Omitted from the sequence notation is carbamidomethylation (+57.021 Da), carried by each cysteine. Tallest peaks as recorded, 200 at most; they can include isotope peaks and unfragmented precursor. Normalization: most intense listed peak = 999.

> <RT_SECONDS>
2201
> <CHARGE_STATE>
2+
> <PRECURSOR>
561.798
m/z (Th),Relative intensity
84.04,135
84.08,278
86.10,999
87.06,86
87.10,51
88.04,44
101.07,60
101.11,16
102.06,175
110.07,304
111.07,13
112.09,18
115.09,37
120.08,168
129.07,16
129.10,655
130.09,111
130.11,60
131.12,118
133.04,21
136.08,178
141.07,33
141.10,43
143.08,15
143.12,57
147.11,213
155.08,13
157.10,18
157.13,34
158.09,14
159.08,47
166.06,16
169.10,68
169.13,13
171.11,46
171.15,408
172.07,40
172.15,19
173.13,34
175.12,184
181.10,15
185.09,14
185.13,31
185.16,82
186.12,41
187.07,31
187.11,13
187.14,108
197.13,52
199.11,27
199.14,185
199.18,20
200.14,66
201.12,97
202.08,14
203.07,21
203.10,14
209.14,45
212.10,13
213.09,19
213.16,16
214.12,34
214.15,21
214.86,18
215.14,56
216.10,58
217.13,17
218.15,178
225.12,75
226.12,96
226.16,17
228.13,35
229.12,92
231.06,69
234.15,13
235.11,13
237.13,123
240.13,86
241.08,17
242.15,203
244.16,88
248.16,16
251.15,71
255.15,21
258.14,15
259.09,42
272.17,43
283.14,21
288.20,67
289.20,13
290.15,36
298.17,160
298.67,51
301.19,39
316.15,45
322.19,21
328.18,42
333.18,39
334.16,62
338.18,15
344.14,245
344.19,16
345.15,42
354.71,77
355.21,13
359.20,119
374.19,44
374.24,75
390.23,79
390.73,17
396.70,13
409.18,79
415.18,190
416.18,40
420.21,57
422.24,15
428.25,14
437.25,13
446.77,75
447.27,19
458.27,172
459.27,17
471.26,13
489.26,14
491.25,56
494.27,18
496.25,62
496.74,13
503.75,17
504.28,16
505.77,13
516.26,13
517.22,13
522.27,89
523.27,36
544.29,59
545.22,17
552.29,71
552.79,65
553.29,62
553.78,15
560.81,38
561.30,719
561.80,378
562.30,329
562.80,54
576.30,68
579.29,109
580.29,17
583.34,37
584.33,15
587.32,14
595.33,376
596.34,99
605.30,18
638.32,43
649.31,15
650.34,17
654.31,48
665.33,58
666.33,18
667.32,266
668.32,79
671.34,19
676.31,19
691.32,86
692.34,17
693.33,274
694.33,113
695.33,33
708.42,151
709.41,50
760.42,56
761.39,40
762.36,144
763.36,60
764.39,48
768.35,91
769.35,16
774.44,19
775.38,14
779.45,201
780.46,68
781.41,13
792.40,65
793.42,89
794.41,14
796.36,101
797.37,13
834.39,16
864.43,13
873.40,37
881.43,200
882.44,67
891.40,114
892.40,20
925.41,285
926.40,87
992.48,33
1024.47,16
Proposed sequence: DDIAIHVSPR - 99%
Modified residues: none | Bond coverage: 9 of 9 | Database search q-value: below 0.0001 | From protein: Galectin (100118196, A0A7M7M7W6) | Organism: Nasonia vitripennis | Observed mass: 1121.581 Da
Assigned peaks: y1 (175.12) | y2 (272.17) | y3 (359.20) | y4 (458.27) | y5 (595.33) | y5++ (298.17) | y6 (708.42) | y6++ (354.71) | y7 (779.45) | y7++ (390.23) | y8++ (446.77) | y9++ (504.28) | b2 (231.06) | b3 (344.14) | b4 (415.18) | b6 (665.33) | b7 (764.39) | y1-NH3 (158.09) | y2-NH3 (255.15) | a1 (88.04) | a2 (203.07) | a3 (316.15) | parent++ (561.80) | internal-AIH (322.19) | internal-IHVS (437.25) | imm(L/I) (86.10) | imm(H) (110.07) | imm(R-NH3) (112.09) | imm(L/I) iso1 (87.10) | imm(H) iso1 (111.07) | y5++ iso1 (298.67) | b3 iso1 (345.15) | y7++ iso1 (390.73) | b4 iso1 (416.18) | y8++ iso1 (447.27) | y4 iso1 (459.27) | y5 iso1 (596.34) | b6 iso1 (666.33) | y6 iso1 (709.41) | y7 iso1 (780.46)
Likely also present: HVGDLGNVEADSDGVAK (3+, m/z 561.60): y1 (147.11) | y2 (218.15) | b2 (237.13) | y4 (374.24) | b4 (409.18) | y5 (489.26) | b5 (522.27) | y6 (576.30) | b6 (579.29) | y7 (691.32) | b7 (693.33) | y8 (762.36) | b8 (792.40) | y9 (891.40)

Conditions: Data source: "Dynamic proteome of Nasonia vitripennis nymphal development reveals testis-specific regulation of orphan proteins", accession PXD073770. Origin (species): Nasonia vitripennis. The proteins had been digested by trypsin. Acquisition instrument: Q Exactive HF.